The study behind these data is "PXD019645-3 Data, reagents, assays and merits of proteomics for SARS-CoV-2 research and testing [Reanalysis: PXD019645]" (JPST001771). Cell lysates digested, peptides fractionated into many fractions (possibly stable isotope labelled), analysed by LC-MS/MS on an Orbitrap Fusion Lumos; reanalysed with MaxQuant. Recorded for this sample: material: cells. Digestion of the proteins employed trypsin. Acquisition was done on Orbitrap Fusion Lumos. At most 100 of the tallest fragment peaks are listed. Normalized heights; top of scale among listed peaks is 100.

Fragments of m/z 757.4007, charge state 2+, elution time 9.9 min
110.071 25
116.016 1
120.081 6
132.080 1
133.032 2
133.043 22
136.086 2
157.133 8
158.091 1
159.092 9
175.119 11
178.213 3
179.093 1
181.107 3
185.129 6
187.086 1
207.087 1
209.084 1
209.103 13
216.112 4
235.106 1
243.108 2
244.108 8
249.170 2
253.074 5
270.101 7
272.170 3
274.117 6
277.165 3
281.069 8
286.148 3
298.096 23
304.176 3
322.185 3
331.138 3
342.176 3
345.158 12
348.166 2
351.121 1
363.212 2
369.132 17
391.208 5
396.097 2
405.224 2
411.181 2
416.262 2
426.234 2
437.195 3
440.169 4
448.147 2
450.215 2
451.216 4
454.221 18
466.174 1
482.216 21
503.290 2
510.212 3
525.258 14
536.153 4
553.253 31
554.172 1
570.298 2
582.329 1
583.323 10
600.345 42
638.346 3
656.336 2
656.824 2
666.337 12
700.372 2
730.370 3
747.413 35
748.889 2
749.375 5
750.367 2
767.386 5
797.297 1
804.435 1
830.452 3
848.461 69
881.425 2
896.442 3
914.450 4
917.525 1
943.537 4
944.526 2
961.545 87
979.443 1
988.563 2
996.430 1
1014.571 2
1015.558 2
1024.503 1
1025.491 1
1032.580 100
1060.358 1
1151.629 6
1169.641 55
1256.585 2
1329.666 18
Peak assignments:
  175.119 y1
  416.262 y3
  503.290 y4
  600.345 y5
  747.413 y6
  848.461 y7
  961.545 y8
  1032.580 y9
  1169.641 y10
  1329.666 y11
  185.129 b2
  345.158 b3
  482.216 b4
  553.253 b5
  666.337 b6
  767.386 b7
  914.450 b8
  158.091 y1-NH3
  286.148 y2-NH3
  582.329 y5-H2O
  583.323 y5-NH3
  830.452 y7-H2O
  943.537 y8-H2O
  944.526 y8-NH3
  1014.571 y9-H2O
  1015.558 y9-NH3
  1151.629 y10-H2O
  656.336 y11-H2O++
  656.824 y11-NH3++
  749.375 b7-H2O
  896.442 b8-H2O
  157.133 a2
  454.221 a4
  525.258 a5
  638.346 a6
  748.889 prec-NH3++
  181.107 internal HA-CO
  209.103 internal HA
  270.101 internal C(cam)H-CO
  298.096 internal C(cam)H
  322.185 internal HAL
  369.132 internal C(cam)HA
  411.181 internal LC(cam)H
  426.234 internal PSLQ
  110.071 immonium H
  120.081 immonium F
  133.043 immonium C(cam)
Best match: ALC(cam)HALTFPSLQR [0.99]
Monoisotopic mass: 1512.7871 Da | Intensity explained: 84% | Cleavages seen: 10 of 12 | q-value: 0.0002 | Neutral mass: 1512.787 Da